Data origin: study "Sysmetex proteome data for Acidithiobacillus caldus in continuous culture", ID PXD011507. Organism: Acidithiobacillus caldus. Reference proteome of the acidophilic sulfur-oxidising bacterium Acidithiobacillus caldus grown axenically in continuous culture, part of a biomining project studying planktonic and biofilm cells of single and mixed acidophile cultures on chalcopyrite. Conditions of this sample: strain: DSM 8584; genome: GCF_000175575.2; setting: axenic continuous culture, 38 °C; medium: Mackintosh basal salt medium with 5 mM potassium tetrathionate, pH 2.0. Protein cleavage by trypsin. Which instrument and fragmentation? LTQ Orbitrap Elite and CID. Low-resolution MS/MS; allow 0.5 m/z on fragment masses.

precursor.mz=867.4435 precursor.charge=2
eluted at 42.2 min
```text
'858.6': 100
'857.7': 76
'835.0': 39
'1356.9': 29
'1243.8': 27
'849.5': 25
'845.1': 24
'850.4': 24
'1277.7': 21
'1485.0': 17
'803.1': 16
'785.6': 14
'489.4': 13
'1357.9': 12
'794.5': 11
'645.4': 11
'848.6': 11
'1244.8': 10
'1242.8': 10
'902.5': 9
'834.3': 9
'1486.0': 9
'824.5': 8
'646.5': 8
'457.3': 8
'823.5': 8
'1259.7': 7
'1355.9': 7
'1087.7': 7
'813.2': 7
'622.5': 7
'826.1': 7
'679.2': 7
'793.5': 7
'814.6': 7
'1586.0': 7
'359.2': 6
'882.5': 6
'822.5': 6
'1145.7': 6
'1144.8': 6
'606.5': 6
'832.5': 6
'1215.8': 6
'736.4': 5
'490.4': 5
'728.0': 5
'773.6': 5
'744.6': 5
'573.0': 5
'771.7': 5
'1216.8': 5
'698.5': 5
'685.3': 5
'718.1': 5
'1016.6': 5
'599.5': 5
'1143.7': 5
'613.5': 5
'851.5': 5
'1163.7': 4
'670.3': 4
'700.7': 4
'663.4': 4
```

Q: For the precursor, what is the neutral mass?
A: Taking the proton mass 1.00728 off the m/z and then multiplying by 2 gives 1732.872 Da.

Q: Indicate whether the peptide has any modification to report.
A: None.

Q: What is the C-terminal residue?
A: Lysine, i.e. K.

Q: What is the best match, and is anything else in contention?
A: EGLNQGFRFNNPNVK
Certainty: confident, 99%

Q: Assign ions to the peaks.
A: 858.6 = parent-H2O++, 1277.7 = b11, 803.1 = y14++, 785.6 = b14-H2O++, 902.5 = b8, 457.3 = y4, 1259.7 = b11-H2O, 814.6 = y7-H2O, 1145.7 = b10-H2O, 832.5 = y7, 685.3 = y6, 718.1 = y12++, 599.5 = b6, 1163.7 = b10